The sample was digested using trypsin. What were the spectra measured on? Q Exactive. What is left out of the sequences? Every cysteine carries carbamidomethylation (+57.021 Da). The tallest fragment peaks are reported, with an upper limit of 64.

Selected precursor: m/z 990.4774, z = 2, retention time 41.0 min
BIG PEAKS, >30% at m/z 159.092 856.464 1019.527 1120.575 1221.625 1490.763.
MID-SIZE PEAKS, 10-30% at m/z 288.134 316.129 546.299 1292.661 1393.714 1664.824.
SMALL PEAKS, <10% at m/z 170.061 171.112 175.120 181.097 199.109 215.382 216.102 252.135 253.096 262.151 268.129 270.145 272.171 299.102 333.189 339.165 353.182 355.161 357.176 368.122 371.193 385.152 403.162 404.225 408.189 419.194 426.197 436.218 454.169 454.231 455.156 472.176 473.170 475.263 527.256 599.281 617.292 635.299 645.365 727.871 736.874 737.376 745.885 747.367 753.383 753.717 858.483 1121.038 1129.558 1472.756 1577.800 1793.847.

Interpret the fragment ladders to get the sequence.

With m/z 990.4774 and charge 2+, the precursor has a neutral mass of 1978.940 Da.

y series, read from the C-terminus, beginning at water plus a proton (19.018):
y1 175.120: +156.102 = R
y2 262.151: +87.031 = S
y3 333.189: +71.038 = A
y4 404.225: +71.036 = A
y5 475.263: +71.038 = A
y6 546.299: +71.036 = A
y7 645.365: +99.066 = V
y9 856.464: +211.099 = a gap that may be N + P (this step gives no order)
y10 1019.527: +163.063 = Y
y11 1120.575: +101.048 = T
y12 1221.625: +101.050 = T
y13 1292.661: +71.036 = A
y14 1393.714: +101.053 = T
y15 1490.763: +97.049 = P
y16 1577.800: +87.037 = S
y17 1664.824: +87.024 = S
Mass difference, last y ion to MH+: 315.12 = a gap that may be E + W (this step gives no order)

b ladder, read from the N-terminal end, beginning with a proton (1.007):
b2 316.129: +315.122 = a gap that may be E + W (this step gives no order)
b3 403.162: +87.033 = S

These steps get as far as [gap 315.122]SSPTATTY[gap 211.099]VAAAASR, leaving the gaps open.

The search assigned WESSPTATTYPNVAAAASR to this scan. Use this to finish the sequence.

- WE: calculated 315.122, observed 315.122
- PN: calculated 211.096, observed 211.099
Peptide mass: 1978.938 Da (calculated).

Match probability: 0.99
Peak assignments: 856.464 y9 | 1221.625 y12 | 1490.763 y15 | 1120.575 y11 | 1019.527 y10 | 159.092 immonium W | 316.129 b2 | 1292.661 y13 | 546.299 y6 | 1664.824 y17 | 1393.714 y14 | 288.134 a2 | 745.885 y15^2+ | 475.263 y5 | 404.225 y4 | 403.162 b3 | 1577.800 y16 | 252.135 internal PTA-H2O | 199.109 internal PT | 371.193 internal PTAT | 181.097 internal PT-H2O | 333.189 y3 | 175.120 y1 | 1472.756 y15-H2O | 737.376 y15-NH3^2+ | 385.152 b3-H2O | 262.151 y2 | 736.874 y15-H2O^2+ | 270.145 internal PTA | 645.365 y7 | 171.112 internal VA | 357.176 internal SPTA